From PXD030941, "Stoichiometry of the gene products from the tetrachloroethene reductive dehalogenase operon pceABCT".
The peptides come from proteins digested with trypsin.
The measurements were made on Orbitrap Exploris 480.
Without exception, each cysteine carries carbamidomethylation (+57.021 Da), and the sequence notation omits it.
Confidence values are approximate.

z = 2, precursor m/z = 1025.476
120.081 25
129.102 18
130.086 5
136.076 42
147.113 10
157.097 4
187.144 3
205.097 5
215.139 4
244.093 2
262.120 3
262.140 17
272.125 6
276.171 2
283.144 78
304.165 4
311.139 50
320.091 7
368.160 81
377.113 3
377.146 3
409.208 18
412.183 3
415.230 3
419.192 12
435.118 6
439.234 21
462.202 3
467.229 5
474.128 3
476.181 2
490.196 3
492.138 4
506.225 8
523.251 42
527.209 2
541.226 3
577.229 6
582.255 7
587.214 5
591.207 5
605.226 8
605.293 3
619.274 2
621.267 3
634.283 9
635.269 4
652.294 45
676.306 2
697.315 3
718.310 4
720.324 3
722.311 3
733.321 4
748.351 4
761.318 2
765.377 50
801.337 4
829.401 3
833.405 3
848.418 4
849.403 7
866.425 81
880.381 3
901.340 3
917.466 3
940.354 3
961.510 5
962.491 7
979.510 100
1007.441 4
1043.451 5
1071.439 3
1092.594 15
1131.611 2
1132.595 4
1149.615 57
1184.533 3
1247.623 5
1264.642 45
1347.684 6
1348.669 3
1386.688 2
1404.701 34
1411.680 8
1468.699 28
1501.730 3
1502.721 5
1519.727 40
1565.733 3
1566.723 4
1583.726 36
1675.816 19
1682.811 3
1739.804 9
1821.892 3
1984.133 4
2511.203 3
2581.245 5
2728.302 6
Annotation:
imm(F) 120.081
y1-H2O+ 129.102
y1-NH3+ 130.086
imm(Y) 136.076
y1+ 147.113
internal-GV 157.097
internal-LT-CO 187.144
internal-FG 205.097
internal-LT 215.139
internal-EN 244.093
internal-NF 262.120
y2+ 262.140
internal-GVD 272.125
a2+ 283.144
internal-FGV 304.165
b2+ 311.139
internal-DGM[Oxidation] 320.091
b3+ 368.160
internal-GM[Oxidation]DG 377.113
internal-NFD 377.146
y3+ 409.208
internal-FGVD 419.192
internal-DGM[Oxidation]D 435.118
a4+ 439.234
b4+ 467.229
y4-NH3+ 506.225
y4+ 523.251
b5+ 582.255
b6-H2O+ 621.267
y5-H2O+ 634.283
y5-NH3+ 635.269
y5+ 652.294
b7-CH4SO+ 722.311
y6-NH3+ 748.351
y6+ 765.377
y7-H2O+ 848.418
y7-NH3+ 849.403
y7+ 866.425
b8+ 901.340
b9-H2O+ 940.354
y8-NH3+ 962.491
y8+ 979.510
b10-CH4SO+ 1007.441
a10+ 1043.451
b10+ 1071.439
y9+ 1092.594
y10-H2O+ 1131.611
y10-NH3+ 1132.595
y10+ 1149.615
b11+ 1184.533
y11-NH3+ 1247.623
y11+ 1264.642
y12-CH4SO+ 1347.684
y13-CH4SO+ 1404.701
y12+ 1411.680
y13+ 1468.699
y14-CH4SO+ 1519.727
y14+ 1583.726
y16-CH4SO+ 1675.816
y16+ 1739.804
Candidates:
* YFGVDGM[Oxidation]DGILTLENFDK (0.99)
PTMs: oxidation on M7; Backbone bonds with an ion: 16 of 17; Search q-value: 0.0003; Observed mass: 2048.937 Da; Order not shown by the fragments: Y1-F2